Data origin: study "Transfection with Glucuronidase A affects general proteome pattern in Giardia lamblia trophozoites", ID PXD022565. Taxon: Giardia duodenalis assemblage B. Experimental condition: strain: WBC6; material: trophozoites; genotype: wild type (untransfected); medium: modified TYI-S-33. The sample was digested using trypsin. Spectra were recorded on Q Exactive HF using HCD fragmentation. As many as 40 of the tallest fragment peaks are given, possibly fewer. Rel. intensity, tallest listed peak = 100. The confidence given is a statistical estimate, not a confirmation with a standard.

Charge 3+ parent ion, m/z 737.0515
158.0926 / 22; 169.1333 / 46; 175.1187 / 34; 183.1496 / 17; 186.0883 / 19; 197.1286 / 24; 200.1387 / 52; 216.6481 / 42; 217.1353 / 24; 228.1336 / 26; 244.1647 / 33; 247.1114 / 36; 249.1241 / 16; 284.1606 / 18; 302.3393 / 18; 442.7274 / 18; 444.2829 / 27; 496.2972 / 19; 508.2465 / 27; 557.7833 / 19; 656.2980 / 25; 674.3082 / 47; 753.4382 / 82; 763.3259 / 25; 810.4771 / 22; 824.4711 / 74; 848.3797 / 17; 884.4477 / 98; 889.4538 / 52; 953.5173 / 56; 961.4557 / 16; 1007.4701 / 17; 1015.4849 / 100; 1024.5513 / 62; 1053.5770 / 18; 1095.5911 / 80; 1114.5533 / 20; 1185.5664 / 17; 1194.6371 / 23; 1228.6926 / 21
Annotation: 1015.4849 -> b9; 884.4477 -> b8; 753.4382 -> y7; 1095.5911 -> y11; 824.4711 -> y8; 1024.5513 -> y10; 953.5173 -> y9; 674.3082 -> b6; 175.1187 -> y1; 508.2465 -> b9++; 656.2980 -> b6-H2O; 158.0926 -> y1-NH3; 1114.5533 -> b10; 496.2972 -> y4; 557.7833 -> b10++; 442.7274 -> b8++
Best hit: RDDSVTPLMVAAEAGSIHALR
Confidence in the match: 99%
Mods: none
Chemical formula: C93H157N29O31S
Monoisotopic mass: 2208.1321 Da
Error: +0.3 ppm
Explained intensity: 56%
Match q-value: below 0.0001
Order not shown by the fragments: R1-T6, P7-L8, G15-I17, H18-L20